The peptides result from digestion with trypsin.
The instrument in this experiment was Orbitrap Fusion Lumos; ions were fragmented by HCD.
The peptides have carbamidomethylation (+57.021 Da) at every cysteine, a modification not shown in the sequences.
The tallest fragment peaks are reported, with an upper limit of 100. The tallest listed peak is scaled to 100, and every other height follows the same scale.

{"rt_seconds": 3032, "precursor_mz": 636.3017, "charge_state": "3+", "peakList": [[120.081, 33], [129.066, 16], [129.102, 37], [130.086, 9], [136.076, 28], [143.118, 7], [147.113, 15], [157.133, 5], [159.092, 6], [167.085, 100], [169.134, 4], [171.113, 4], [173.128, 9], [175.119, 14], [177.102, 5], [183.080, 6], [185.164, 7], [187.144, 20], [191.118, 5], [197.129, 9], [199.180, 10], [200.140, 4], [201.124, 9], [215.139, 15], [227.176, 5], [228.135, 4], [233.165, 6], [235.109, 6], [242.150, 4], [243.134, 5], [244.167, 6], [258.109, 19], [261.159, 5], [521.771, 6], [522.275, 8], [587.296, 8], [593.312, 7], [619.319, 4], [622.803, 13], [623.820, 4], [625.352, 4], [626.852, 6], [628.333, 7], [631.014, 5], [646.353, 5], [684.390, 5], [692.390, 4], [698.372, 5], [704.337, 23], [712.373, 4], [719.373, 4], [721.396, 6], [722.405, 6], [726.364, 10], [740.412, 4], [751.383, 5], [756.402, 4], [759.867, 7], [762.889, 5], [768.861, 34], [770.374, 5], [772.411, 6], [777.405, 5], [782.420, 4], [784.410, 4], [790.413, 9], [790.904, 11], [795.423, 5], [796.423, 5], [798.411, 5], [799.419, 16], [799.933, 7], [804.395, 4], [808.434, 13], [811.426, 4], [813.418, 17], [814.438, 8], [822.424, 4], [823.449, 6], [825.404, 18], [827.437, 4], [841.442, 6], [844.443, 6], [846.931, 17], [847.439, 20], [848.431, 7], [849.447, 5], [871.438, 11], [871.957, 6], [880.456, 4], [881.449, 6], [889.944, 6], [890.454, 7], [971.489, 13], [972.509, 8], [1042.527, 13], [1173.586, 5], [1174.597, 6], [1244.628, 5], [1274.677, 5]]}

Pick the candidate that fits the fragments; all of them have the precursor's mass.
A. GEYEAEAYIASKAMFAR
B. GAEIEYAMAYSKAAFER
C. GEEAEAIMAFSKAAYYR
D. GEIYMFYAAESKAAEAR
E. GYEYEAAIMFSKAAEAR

B: GAEIEYAMAYSKAAFER. b and y ions matched to peaks: 1 for A, 17 for B, 1 for C, 2 for D and 1 for E.

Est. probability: 0.99
Fragment annotation:
| m/z | ion |
|---|---|
| 120.081 | imm. F |
| 129.066 | b2 |
| 136.076 | imm. Y |
| 175.119 | y1 |
| 258.109 | b3 |
| 521.771 | y9++ |
| 522.275 | y4 |
| 587.296 | y10++ |
| 593.312 | y5 |
| 622.803 | y11++ |
| 704.337 | y12++ |
| 721.396 | y6 |
| 759.867 | y13-H2O++ |
| 768.861 | y13++ |
| 790.413 | y7-H2O |
| 808.434 | y7 |
| 825.404 | y14++ |
| 971.489 | y8 |
| 1042.527 | y9 |
| 1173.586 | y10 |
| 1174.597 | y10 isotope |
| 1244.628 | y11 |